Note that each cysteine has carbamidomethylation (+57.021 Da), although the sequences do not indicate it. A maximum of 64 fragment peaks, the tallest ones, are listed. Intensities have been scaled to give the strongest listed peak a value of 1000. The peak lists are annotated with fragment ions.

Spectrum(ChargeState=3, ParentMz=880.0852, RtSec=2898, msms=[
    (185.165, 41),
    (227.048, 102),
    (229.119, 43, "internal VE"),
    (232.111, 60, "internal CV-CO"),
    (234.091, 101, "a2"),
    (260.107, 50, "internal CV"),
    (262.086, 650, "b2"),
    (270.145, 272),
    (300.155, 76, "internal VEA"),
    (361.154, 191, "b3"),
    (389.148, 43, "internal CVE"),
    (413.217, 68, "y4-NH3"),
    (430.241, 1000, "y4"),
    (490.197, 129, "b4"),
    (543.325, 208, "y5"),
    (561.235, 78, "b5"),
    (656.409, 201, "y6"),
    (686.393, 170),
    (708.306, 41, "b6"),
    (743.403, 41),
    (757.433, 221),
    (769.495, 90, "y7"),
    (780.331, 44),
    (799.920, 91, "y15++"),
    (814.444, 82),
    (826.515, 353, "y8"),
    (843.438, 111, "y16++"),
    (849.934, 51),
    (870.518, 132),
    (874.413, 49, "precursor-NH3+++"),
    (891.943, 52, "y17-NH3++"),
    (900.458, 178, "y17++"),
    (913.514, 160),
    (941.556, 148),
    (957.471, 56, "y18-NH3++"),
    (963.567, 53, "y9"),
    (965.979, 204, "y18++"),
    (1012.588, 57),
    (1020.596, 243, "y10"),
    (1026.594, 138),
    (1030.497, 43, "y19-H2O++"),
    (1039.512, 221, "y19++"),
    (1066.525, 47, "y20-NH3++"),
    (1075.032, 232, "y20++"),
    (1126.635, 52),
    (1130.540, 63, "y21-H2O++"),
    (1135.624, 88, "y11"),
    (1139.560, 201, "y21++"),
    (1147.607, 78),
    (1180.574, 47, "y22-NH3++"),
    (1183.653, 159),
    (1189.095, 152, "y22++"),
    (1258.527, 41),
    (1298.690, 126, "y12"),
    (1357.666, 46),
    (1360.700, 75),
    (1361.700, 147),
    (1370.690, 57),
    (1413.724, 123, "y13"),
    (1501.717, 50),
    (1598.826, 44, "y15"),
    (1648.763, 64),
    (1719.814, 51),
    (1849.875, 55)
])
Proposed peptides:
  TCVEAFMNSGKDYDGHGLLIPTGR 99%
PTMs: only the fixed ones | Chemical formula: C113H176N32O37S2 | Calculated monoisotopic mass: 2637.2316 Da | Precursor mass error: +0.8 ppm | Matched intensity: 70% | Backbone bonds with an ion: 18 of 23 | Taxon: Frankia alni | Residues whose order the peaks leave open: T1-C2, G10-K11, P21-R24
Probably mixed in: VTRGETVAVIGCGGVGNAAIAGAAIAGAR, 3+, precursor 880.47. Ions: y8 686.393, b7 743.403, y9 757.433, b8 814.444, y10 870.518, b9 913.514, y11 941.556, y12 1012.588, b10 1026.594, y13 1126.635, y14 1183.653

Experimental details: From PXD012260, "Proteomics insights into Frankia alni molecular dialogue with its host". In terms of species, the sample is from Frankia alni ACN14a. The sample: strain: ACN14a. For digestion, trypsin was used. Acquired on Q Exactive.